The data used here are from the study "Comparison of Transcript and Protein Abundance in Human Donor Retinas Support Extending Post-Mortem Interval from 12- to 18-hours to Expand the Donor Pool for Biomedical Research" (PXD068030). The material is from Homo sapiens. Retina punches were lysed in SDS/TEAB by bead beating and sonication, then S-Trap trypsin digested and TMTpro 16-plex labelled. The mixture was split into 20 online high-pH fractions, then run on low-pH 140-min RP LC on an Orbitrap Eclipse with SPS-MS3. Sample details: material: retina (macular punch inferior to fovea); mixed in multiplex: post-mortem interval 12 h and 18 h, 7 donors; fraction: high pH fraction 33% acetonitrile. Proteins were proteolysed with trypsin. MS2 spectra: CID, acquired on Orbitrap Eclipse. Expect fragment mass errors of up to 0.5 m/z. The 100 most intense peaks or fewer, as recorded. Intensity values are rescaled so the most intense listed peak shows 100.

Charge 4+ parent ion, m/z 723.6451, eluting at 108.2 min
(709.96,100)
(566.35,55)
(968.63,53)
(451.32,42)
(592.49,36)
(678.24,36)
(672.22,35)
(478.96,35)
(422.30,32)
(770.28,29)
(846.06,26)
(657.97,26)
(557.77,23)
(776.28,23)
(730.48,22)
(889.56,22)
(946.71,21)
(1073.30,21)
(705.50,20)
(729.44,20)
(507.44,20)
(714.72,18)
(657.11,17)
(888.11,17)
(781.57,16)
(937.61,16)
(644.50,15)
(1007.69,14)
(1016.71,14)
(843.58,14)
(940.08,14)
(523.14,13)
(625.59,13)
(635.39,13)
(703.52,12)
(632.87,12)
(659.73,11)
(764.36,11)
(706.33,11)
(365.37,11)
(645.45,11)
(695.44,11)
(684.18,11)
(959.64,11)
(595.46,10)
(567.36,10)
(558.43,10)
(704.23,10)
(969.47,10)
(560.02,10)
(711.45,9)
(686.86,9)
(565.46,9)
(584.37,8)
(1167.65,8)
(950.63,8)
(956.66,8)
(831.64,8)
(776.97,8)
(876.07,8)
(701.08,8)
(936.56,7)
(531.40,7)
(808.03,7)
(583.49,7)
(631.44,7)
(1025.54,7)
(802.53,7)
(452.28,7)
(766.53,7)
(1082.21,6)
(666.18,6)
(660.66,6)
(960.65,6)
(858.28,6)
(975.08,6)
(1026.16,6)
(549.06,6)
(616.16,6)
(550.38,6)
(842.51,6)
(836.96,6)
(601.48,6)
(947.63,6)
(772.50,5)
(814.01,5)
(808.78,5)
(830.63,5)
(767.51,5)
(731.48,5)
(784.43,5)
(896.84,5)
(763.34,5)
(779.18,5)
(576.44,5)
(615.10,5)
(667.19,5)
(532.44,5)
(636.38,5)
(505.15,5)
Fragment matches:
- y(1) +K(tmtpro), 451.32
- y(2) +D, 566.35
- y(3) +Y, 729.44
- y(3)++, 365.37
- y(4) +L, 842.51
- y(11)++, 781.57
- y(12)++ +E, 846.06
- y(13)++ +S, 889.56
- y(14)++ +T, 940.08
- y(15)++ +G, 968.63
- b(2) +(tmtpro)-LL, 531.40
- b(5) +AQL, 843.58
- b(6) +L, 956.66
- b(6)++, 478.96
- b(13)++, 831.64
- b(15)++ +MV, 946.71
- b(16)++ +G, 975.08
- y(3)-H2O, 711.45
- b(3)-H2O, 584.37
- b(10)-H2O++, 657.11
- b(14)-H2O++, 888.11
- b(15)-H2O++, 937.61
- b(4) or b(11)++, 730.48
- y(1) isotope, 452.28
- y(2) isotope, 567.36
Interpretation: (tmtpro)-LLAQLLGTSEEDSMVGTLYDK(tmtpro), probability 99%
Modified residues: a TMTpro tag on the N-terminus and a TMTpro tag on K21 | Mass error: +0.6 ppm | Explained intensity: 34% | Cleavages seen: 14 of 20 | Source protein: MYG1 exonuclease (MYG1, Q9HB07) | Location: 143-163 | Residues whose order the peaks leave open: L1-L2, A3-L5, E11-S13, M14-V15